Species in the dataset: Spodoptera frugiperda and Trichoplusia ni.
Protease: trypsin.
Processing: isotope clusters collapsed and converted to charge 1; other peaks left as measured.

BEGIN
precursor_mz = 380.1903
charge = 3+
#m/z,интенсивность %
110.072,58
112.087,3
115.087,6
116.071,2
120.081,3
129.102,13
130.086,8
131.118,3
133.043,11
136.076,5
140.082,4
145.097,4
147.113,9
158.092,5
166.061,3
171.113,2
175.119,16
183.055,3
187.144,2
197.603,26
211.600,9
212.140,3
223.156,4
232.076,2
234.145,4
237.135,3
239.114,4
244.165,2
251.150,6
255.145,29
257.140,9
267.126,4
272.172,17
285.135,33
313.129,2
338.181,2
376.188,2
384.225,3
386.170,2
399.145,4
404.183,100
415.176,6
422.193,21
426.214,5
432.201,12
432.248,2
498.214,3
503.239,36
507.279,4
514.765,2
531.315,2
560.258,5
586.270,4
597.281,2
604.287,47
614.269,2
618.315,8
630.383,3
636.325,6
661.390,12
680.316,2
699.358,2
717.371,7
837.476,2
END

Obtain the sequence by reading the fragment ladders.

Precursor neutral mass is 1137.549 Da (m/z 380.1903, charge state 3+).

We read the y series from the C-terminus, starting from water plus a proton (19.018):
y1 175.119: +156.101 = R
y2 272.172: +97.053 = P
y3 432.201: +160.029 = C(+57.02)
y4 503.239: +71.038 = A
y5 604.287: +101.048 = T
y6 717.371: +113.084 = L/I
Taking the last y ion from MH+ leaves 421.19 = an unresolved gap

We read the b series from the N-terminus, starting from a proton (1.007):
b2 285.135: +284.128 = maybe F + H; order not shown
b3 422.193: +137.058 = H
b5 636.325: +214.132 = maybe L/I + T; order not shown

What the steps support is <gap 284.128>HLTAC(+57.02)PR; they leave the rest open. Each L may be isoleucine.

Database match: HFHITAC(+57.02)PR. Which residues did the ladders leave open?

Gap 284.128 -> HF (284.127)
The peptide's calculated mass is 1137.550 Da.

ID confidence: very high, 99%
Peak identities: 404.183 [b3-H2O]; 110.072 [H immonium]; 604.287 [y5]; 503.239 [y4]; 285.135 [b2]; 255.145 [y2-NH3]; 422.193 [b3]; 272.172 [y2]; 175.119 [y1]; 432.201 [y3]; 133.043 [C(cam) immonium]; 211.600 [b3++]; 257.140 [a2]; 618.315 [b5-H2O]; 717.371 [y6]; 636.325 [b5]; 415.176 [y3-NH3]; 251.150 [internal HI]; 158.092 [y1-NH3]; 223.156 [internal HI-CO]; 267.126 [b2-H2O]; 586.270 [y5-H2O]; 120.081 [F immonium]; 112.087 [R-NH3 immonium]; 699.358 [y6-H2O]; 232.076 [internal AC(+57.02)]